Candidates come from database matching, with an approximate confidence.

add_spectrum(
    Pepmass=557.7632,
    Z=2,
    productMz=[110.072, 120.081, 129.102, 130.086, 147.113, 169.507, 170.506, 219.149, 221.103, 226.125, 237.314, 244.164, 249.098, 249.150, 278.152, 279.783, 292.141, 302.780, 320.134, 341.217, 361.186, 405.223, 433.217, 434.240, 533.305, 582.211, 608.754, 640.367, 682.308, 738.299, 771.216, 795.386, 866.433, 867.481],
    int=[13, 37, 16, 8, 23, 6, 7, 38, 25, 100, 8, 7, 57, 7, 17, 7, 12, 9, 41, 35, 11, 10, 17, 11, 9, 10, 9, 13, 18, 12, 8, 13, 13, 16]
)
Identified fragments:
249.098	b2
320.134	b3
221.103	a2
147.113	y1
682.308	y6
278.152	y2
433.217	b4
129.102	y1-H2O
795.386	y7
866.433	y8
110.072	immonium H
738.299	b7
292.141	a3
434.240	y4
405.223	a4
582.211	b5
533.305	y5
130.086	y1-NH3
First choice: (pyro)-QHALC(mmts)VGVMK
P(correct): 0.99
Monoisotopic mass: 1113.5133 Da
Share of listed intensity explained: 51%
Cleavages seen: 8 of 9
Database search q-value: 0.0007
Stretches of unproven order: Q1-H2

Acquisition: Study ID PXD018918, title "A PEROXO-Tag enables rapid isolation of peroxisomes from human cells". Sample: Homo sapiens. Sample conditions: strain: HEK293T; material: whole-cell lysate; extract: none (whole-cell digest); pool: Control-PEROXO and HA-PEROXO cells combined, high pH fractionated. Enzymatic digestion was performed using trypsin. Instrument for these spectra: Q Exactive HF-X.